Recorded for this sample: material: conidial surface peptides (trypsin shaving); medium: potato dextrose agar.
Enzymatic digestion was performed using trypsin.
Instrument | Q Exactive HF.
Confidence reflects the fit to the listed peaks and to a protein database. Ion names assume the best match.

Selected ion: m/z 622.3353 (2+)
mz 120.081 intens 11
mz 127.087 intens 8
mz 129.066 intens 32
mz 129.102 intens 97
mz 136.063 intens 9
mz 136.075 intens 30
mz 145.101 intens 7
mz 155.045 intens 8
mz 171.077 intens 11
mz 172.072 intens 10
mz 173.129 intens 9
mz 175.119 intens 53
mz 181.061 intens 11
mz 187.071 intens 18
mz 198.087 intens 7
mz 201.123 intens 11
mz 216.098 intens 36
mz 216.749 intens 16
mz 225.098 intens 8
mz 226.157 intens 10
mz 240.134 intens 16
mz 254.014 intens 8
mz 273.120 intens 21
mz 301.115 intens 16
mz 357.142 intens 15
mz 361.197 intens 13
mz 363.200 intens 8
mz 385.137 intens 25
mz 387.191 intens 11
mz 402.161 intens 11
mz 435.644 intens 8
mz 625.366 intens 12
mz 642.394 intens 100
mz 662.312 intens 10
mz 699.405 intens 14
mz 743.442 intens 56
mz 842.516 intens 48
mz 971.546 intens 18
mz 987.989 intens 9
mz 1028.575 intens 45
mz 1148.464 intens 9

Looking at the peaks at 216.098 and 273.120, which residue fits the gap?
The peaks are 57.022 apart, matching glycine (G) with residue mass 57.021.

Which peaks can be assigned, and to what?
y1: 175.119
y5: 642.394
y6: 743.442
y7: 842.516
y8: 971.546
y9: 1028.575
b2: 216.098
b3: 273.120
b4: 402.161
y5-NH3: 625.366
b2-H2O: 198.087
b4-NH3: 385.137
internal NG: 172.072
internal VT-CO: 173.129
internal GE: 187.071
internal VT: 201.123
internal NGE: 301.115
internal GEVT: 387.191

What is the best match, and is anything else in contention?
TNGEVTPLKER
P(correct): 99%
Other possibilities: none in contention

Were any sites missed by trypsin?
Yes: after K9 (1 in all).

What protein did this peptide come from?
Palmitoyl-protein thioesterase 1 (AFUA_3G14060, Q4WYS3, Aspergillus fumigatus), residues 260 to 270.

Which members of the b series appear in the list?
b2, b3 and b4.

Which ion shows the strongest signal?
It is y5 at m/z 642.394: the last 5 residues (PLKER), charge 1+.